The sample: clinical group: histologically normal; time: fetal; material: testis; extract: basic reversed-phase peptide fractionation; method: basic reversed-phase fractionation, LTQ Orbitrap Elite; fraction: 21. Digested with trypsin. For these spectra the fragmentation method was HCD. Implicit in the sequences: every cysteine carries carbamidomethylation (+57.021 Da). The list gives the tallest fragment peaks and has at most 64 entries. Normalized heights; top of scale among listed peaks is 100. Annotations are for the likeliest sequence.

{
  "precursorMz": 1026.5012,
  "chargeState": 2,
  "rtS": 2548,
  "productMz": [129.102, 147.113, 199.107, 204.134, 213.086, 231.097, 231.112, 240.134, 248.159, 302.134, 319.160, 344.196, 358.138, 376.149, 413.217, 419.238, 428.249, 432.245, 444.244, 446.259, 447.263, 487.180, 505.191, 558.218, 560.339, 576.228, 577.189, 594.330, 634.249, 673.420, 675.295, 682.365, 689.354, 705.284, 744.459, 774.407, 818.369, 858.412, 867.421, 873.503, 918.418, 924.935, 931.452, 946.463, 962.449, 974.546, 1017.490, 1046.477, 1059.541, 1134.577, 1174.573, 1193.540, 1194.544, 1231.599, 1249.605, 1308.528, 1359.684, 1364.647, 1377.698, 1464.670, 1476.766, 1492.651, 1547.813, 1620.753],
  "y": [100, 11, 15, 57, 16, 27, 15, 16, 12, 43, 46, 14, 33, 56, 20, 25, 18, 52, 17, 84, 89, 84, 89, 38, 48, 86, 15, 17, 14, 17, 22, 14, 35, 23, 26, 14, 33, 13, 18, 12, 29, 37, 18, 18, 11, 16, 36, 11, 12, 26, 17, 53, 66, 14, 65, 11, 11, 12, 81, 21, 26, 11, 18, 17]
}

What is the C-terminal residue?
K, that is, lysine.

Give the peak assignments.
129.10 is y1-H2O, 147.11 is y1, 204.13 is y2, 213.09 is int TE-H2O, 231.10 is int TE, 302.13 is y3-NH3, 319.16 is y3, 358.14 is b3-H2O, 376.15 is b3, 428.25 is int EAVK, 432.25 is y4, 487.18 is b4-H2O, 505.19 is b4, 558.22 is b5-H2O, 560.34 is y5, 576.23 is b5, 673.42 is y6, 675.30 is b6, 689.35 is y12(2+), 744.46 is y7, 774.41 is y14(2+), 858.41 is b15-H2O(2+), 867.42 is b15(2+), 873.50 is y8, 918.42 is b8, 924.94 is b16(2+), 974.55 is y9, 1017.49 is p-H2O(2+), 1134.58 is y10, 1231.60 is y11-H2O, 1249.61 is y11, 1308.53 is b11, 1359.68 is y12-H2O, 1377.70 is y12, 1464.67 is a13, 1476.77 is y13, 1492.65 is b13, 1547.81 is y14, 1620.75 is b14

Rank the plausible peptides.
{"(pyro)-QYTEAVKDCTEALKLDGK": 0.99}

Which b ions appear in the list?
b3, b4, b5, b6, b8, b11, b13, b14, b15 and b16.

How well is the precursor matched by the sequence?
A theoretical m/z of 1026.5013 puts the error at -0.1 ppm.

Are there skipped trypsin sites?
Missed cleavage count: 2; located after K7 and K14.